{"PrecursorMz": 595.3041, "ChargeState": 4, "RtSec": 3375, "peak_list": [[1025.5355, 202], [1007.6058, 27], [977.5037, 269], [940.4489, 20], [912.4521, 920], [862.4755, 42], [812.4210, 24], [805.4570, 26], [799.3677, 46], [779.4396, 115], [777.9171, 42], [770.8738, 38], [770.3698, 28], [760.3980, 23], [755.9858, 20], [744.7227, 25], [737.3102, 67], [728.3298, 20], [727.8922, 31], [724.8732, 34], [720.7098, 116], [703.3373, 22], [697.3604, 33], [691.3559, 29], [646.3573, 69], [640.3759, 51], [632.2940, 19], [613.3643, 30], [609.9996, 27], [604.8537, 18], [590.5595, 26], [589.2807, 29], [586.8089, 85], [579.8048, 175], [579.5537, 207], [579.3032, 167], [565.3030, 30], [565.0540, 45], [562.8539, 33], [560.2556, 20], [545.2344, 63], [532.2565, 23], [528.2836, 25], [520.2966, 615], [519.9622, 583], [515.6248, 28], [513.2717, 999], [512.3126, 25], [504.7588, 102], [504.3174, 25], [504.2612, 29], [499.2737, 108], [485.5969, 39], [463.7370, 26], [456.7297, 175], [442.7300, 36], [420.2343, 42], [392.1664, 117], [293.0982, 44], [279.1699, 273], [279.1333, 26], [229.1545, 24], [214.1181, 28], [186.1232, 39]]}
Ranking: no reliable match
Neutral mass: 2377.187 Da

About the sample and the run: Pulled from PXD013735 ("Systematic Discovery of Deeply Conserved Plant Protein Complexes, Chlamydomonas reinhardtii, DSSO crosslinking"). The analysed material came from Chlamydomonas reinhardtii. Co-fractionation and crosslinking mass spectrometry to discover conserved protein complexes in Chlamydomonas reinhardtii. A native cell extract was separated by size exclusion chromatography. Each fraction was crosslinked with DSSO and digested with trypsin or chymotrypsin, and each digest was run twice. Sample conditions: run type: fraction series; strain: UTEX 90; material: whole-cell native extract; treatment: DSSO crosslinking (0.5 mM, 1 hour); extract: size exclusion chromatography fraction of native extract; fraction: SEC fraction 6. The peptides result from digestion with chymotrypsin. Run on Orbitrap Fusion Lumos, fragmented with CID.